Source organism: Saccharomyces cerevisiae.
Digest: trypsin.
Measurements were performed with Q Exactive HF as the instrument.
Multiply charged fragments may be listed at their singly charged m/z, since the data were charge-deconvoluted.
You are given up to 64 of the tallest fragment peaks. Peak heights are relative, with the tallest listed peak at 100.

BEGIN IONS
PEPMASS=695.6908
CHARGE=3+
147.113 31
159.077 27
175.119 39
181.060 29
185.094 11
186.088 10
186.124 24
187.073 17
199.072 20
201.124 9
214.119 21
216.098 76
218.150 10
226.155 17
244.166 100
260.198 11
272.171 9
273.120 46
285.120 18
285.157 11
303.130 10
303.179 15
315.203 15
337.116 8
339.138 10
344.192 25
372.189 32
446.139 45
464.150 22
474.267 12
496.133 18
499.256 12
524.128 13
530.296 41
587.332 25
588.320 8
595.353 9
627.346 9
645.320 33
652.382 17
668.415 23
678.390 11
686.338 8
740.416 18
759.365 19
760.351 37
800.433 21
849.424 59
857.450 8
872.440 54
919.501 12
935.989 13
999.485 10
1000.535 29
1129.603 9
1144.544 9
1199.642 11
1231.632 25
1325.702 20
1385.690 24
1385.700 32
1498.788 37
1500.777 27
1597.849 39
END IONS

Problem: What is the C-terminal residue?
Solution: It is lysine (K).

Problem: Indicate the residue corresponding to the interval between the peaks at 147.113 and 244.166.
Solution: The residue matching the gap of 97.053 is proline (P), residue mass 97.053.

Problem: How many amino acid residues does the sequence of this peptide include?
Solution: Its length is 20 residues.

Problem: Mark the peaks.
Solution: 147.113 is y1, 199.072 is b2-NH3, 216.098 is b2, 226.155 is y2-H2O, 244.166 is y2, 273.120 is internal SAN, 285.120 is b3-H2O, 285.157 is internal ANV, 303.130 is b3, 315.203 is y3, 372.189 is internal SANV, 530.296 is y5, 645.320 is y6, 759.365 is y7, 872.440 is y8, 1000.535 is y9, 1199.642 is y11, 1385.700 is y13, 1498.788 is y14, 1597.849 is y15

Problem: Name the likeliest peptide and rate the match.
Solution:
#1 SQSANVLGEAQKLNDSQAPK (prob. 99%)